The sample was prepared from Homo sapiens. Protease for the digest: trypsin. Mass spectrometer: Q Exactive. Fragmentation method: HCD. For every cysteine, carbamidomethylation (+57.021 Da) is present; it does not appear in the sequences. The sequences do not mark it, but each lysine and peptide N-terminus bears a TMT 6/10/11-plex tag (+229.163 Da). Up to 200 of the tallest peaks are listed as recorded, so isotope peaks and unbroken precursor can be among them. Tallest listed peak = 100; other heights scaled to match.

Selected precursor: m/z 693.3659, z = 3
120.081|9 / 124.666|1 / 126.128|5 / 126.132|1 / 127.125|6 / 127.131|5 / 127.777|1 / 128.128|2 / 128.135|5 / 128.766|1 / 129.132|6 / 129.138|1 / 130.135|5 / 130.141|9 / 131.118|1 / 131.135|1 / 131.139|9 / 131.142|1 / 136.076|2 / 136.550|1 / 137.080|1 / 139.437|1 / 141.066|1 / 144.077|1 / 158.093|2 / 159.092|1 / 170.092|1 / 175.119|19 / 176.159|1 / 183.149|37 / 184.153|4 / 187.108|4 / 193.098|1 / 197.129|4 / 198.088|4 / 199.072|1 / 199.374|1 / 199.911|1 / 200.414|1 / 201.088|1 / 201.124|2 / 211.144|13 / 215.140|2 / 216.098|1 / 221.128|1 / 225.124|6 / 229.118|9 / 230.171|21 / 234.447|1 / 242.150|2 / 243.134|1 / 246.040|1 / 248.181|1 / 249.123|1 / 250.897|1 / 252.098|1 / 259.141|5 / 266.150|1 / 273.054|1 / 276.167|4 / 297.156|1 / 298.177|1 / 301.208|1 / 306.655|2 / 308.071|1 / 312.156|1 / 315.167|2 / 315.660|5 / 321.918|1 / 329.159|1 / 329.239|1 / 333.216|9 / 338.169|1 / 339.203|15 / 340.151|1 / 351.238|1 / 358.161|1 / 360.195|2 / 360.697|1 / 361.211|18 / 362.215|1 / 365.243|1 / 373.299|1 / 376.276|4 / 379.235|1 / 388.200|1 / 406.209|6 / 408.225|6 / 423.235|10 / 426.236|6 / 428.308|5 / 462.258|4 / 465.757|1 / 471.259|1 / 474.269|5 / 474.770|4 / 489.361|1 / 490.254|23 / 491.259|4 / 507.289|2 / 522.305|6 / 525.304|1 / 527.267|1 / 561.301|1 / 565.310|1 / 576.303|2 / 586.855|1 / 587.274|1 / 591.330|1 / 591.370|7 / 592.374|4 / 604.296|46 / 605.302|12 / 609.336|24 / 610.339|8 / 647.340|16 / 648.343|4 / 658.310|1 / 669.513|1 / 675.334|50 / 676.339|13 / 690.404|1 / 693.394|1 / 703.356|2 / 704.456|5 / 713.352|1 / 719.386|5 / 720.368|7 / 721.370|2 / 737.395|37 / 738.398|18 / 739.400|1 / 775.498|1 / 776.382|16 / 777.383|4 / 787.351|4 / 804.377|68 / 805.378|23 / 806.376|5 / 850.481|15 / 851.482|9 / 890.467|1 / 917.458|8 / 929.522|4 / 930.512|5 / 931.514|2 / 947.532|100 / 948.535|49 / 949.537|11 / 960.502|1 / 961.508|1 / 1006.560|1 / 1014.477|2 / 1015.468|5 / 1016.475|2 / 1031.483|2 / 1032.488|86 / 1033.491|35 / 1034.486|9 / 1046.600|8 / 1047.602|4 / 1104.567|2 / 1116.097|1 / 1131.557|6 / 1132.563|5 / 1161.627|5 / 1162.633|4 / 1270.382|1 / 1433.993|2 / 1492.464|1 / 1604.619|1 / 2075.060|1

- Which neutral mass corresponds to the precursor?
  Neutral mass = 3 × (m/z − 1.00728) = 2077.076 Da.

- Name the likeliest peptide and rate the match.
  1) MENAELDVPIQSVFTR	99%

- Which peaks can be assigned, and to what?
  175.119 is y1 +R; 276.167 is y2 +T; 423.235 is y3 +F; 522.305 is y4 +V; 609.336 is y5 +S; 737.395 is y6 +Q; 850.481 is y7 +I; 947.532 is y8 +P; 474.269 is y8 2+; 1046.600 is y9 +V; 1161.627 is y10 +D; 361.211 is b1 +M; 490.254 is b2 +E; 604.296 is b3 +N; 675.334 is b4 +A; 804.377 is b5 +E; 917.458 is b6 +L; 1032.488 is b7 +D; 1131.557 is b8 +V; 158.093 is y1-NH3; 259.141 is y2-NH3; 406.209 is y3-NH3; 591.330 is y5-H2O; 719.386 is y6-H2O; 720.368 is y6-NH3; 360.195 is y6-H2O 2+; 929.522 is y8-H2O; 930.512 is y8-NH3; 465.757 is y8-NH3 2+; 587.274 is b3-NH3; 658.310 is b4-NH3; 787.351 is b5-NH3; 1014.477 is b7-H2O; 1015.468 is b7-NH3; 333.216 is a1; 462.258 is a2; 576.303 is a3; 647.340 is a4; 776.382 is a5; 183.149 is internal-PI-CO; 187.108 is internal-SV; 197.129 is internal-VP; 198.088 is internal-QS-H2O; 201.088 is internal-AE; 201.124 is internal-LD-CO; 211.144 is internal-PI; 215.140 is internal-EL-CO; 216.098 is internal-QS; 221.128 is internal-FT-CO; 225.124 is internal-EL-H2O; 229.118 is internal-LD; 242.150 is internal-IQ; 243.134 is internal-EL; 249.123 is internal-FT; 297.156 is internal-QSV-H2O; 312.156 is internal-DVP; 315.167 is internal-QSV; 339.203 is internal-PIQ; 340.151 is internal-ELD-H2O; 358.161 is internal-ELD; 426.236 is internal-PIQS; 525.304 is internal-PIQSV; 120.081 is imm(F); 230.171 is cleaved tag; 126.128 is reporter; 126.132 is reporter; 127.125 is reporter; 127.131 is reporter; 128.128 is reporter; 128.135 is reporter; 129.132 is reporter; 129.138 is reporter; 130.135 is reporter; 130.141 is reporter; 131.135 is reporter; 131.139 is reporter; 131.142 is reporter; 184.153 is internal-PI-CO 13C; 360.697 is y6-H2O 2+ 13C; 362.215 is b1 13C; 474.770 is y8 2+ 13C; 491.259 is b2 13C; 605.302 is b3 13C; 610.339 is y5 13C; 648.343 is a4 13C; 676.339 is b4 13C; 721.370 is y6-NH3 13C; 738.398 is y6 13C; 739.400 is y6 13C2; 777.383 is a5 13C; 805.378 is b5 13C; 806.376 is b5 13C2; 851.482 is y7 13C; 931.514 is y8-NH3 13C; 948.535 is y8 13C; 949.537 is y8 13C2; 1016.475 is b7-NH3 13C; 1033.491 is b7 13C; 1034.486 is b7 13C2; 1047.602 is y9 13C; 1132.563 is b8 13C; 1162.633 is y10 13C